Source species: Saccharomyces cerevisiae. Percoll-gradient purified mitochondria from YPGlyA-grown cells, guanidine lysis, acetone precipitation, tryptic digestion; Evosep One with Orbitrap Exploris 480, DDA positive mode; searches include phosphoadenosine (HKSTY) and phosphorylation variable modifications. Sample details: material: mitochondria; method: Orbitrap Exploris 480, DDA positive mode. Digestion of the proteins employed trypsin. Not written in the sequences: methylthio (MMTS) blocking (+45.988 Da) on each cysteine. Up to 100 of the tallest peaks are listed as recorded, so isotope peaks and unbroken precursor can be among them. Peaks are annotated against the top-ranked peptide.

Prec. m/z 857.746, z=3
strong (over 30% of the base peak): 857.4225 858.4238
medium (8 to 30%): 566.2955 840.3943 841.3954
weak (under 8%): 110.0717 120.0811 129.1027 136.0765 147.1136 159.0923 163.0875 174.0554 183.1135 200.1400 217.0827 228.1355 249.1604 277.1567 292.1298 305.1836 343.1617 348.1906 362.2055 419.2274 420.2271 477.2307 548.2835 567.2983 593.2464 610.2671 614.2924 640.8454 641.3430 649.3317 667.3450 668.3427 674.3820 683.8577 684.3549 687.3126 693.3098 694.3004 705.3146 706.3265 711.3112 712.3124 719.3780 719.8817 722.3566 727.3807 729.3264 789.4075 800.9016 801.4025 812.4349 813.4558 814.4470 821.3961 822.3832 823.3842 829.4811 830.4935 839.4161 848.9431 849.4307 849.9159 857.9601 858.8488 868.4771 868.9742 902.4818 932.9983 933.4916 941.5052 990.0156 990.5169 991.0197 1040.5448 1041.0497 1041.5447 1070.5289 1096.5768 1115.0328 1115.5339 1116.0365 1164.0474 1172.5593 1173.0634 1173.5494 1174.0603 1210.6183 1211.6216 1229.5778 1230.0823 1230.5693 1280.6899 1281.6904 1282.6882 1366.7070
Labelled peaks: 147.1136 y1 +K | 348.1906 y3 +NS | 477.2307 y4 +E | 614.2924 y5 +H | 727.3807 y6 +I | 941.5052 y8 +TL | 1280.6899 y11 +PLE | 640.8454 y11++ | 868.4771 y15++ | 932.9983 y16++ +E | 990.0156 y17++ +N | 1040.5448 y18++ +T | 1115.0328 y19++ +C | 1172.5593 y20++ +D | 1229.5778 y21++ +N | 228.1355 b2 +LN | 343.1617 b3 +D | 129.1027 y1-H2O | 1164.0474 y20-NH3++ | 200.1400 a2 | 110.0717 imm H | 641.3430 y11++ isotope | 868.9742 y15++ isotope | 933.4916 y16++ isotope | 990.5169 y17++ isotope | 991.0197 y17++ 2nd isotope | 1041.0497 y18++ isotope | 1041.5447 y18++ 2nd isotope | 1115.5339 y19++ isotope | 1116.0365 y19++ 2nd isotope | 1173.0634 y20++ isotope | 1230.0823 y21++ isotope | 1281.6904 y11 isotope | 1282.6882 y11 2nd isotope
Likeliest peptide: LNDCTNEAQQKPLETLIHENSK
Match confidence: 0.99
PTMs: only the fixed ones | Molecular formula: C106H175N31O39S2 | Backbone bonds with an ion: 14 of 21 | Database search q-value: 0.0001 | Species: Saccharomyces cerevisiae | Order taken from the database: A8-K11, P12-E14, T15-L16, N20-S21